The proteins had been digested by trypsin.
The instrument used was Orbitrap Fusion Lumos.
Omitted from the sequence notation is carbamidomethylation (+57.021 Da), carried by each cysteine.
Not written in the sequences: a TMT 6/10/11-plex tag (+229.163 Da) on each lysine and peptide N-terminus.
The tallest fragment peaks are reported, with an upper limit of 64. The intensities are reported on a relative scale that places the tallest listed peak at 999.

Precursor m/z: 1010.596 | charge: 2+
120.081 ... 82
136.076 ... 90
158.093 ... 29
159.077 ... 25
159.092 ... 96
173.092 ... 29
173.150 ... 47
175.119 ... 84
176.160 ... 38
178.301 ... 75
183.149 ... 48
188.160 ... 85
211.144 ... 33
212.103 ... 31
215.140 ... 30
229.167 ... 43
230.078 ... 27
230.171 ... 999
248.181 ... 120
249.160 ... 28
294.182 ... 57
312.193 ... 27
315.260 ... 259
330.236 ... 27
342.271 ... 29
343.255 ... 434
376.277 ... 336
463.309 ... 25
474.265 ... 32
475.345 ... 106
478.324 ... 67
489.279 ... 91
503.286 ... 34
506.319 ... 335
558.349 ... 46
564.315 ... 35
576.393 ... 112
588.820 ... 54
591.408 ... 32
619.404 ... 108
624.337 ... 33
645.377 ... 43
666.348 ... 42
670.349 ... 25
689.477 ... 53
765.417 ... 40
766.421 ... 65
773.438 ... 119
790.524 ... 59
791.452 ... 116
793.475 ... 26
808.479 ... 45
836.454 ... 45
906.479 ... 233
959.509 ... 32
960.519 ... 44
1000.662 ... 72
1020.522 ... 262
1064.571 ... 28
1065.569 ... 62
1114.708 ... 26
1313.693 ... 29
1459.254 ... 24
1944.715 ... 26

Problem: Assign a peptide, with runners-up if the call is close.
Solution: IYIGDDNPLTLTVK, 99%

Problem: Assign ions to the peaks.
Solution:
m/z 136.076: imm Y
m/z 183.149: internal-PL-CO
m/z 211.144: internal-PL
m/z 212.103: internal-NP
m/z 215.140: internal-LT
m/z 230.078: internal-DN
m/z 230.171: cleaved tag
m/z 294.182: internal-PLT-H2O
m/z 312.193: internal-PLT
m/z 315.260: a1
m/z 343.255: b1
m/z 376.277: y1
m/z 475.345: y2
m/z 478.324: a2
m/z 506.319: b2
m/z 576.393: y3
m/z 591.408: a3
m/z 619.404: b3
m/z 689.477: y4
m/z 773.438: b5-H2O
m/z 790.524: y5
m/z 791.452: b5
m/z 906.479: b6
m/z 1000.662: y7
m/z 1020.522: b7
m/z 1114.708: y8
m/z 1313.693: b10-H2O

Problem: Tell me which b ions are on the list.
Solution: b1, b2, b3, b5, b6 and b7.